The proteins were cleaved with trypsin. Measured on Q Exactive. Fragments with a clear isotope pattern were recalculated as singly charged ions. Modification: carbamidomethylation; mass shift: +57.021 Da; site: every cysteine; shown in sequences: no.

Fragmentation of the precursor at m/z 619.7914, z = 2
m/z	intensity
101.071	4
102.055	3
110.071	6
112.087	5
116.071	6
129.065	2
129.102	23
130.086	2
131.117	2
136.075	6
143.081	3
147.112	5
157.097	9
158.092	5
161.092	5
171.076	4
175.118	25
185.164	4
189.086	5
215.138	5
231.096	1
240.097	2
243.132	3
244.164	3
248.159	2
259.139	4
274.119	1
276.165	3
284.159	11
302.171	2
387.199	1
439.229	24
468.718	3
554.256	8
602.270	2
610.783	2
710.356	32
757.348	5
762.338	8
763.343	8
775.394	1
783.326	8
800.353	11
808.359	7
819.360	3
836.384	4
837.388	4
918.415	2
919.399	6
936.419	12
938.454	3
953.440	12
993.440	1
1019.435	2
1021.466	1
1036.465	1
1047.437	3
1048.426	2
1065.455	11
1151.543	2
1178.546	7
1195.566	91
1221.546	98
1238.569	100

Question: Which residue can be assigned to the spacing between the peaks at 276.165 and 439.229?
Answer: Subtraction gives 163.064, which matches the residue mass of tyrosine (Y) (163.063).

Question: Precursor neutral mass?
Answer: The expression (m/z − 1.00728) × 2 evaluates to 1237.568 Da.

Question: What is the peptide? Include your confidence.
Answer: [Carbamyl]-LEQDRDYTR (probable)

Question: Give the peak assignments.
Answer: 101.071 [Imm-Q] | 102.055 [Imm-E] | 112.087 [Imm-R-NH3] | 129.102 [a_1] | 136.075 [Imm-Y] | 157.097 [b_1] | 158.092 [y_1-NH3] | 175.118 [y_1] | 259.139 [y_2-NH3] | 276.165 [y_2] | 439.229 [y_3] | 554.256 [y_4] | 610.783 [precursor-H2O++] | 710.356 [y_5] | 783.326 [b_6-NH3] | 800.353 [b_6] | 808.359 [y_6-NH3] | 936.419 [y_7-NH3] | 953.440 [y_7] | 1047.437 [b_8-NH3] | 1065.455 [y_8-NH3] | 1238.569 [precursor]